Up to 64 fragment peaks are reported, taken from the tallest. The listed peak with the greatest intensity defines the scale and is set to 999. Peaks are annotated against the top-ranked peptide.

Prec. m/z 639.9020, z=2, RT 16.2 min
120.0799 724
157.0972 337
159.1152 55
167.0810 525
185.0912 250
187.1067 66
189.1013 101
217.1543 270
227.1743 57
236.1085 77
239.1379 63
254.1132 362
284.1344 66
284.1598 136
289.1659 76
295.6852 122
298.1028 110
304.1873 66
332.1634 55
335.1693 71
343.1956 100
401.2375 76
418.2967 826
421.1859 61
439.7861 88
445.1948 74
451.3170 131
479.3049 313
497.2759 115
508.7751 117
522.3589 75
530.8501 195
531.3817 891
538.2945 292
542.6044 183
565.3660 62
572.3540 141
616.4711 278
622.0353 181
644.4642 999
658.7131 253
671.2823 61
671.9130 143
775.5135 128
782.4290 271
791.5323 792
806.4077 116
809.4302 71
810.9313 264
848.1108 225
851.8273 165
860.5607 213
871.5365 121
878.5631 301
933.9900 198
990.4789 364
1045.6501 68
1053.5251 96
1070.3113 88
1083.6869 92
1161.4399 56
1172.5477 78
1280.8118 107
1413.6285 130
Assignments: y(2) +VV = 217.15; y(3) +S = 304.19; y(4) +P = 401.24; b(1) +[+304.2071]-L = 418.30; b(2) +L = 531.38; b(3) +L = 644.46; b(4) +F = 791.53; b(5) +S = 878.56; b(5)-H2O = 860.56; a(3) = 616.47; internal-SP-CO = 157.10; internal-SP-H2O = 167.08; internal-SP = 185.09; internal-SV = 187.11; internal-LL = 227.17; internal-PSV = 284.16; imm(F) = 120.08
Top candidate: [+304.2071]-LLLFSPSVV [confident, 99%]
Theoretical neutral mass: 1277.7920 Da | Precursor mass error: -2.0 ppm | Intensity explained: 52% | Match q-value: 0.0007 | Order not fixed by the main ion series: none

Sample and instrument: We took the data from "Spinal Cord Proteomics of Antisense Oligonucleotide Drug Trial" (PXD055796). The sample comes from Homo sapiens. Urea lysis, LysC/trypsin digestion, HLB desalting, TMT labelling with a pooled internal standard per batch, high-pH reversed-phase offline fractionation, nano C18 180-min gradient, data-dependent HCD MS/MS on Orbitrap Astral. Peptides were generated by digestion with trypsin. Mass spectrometer Orbitrap Astral, fragmentation HCD.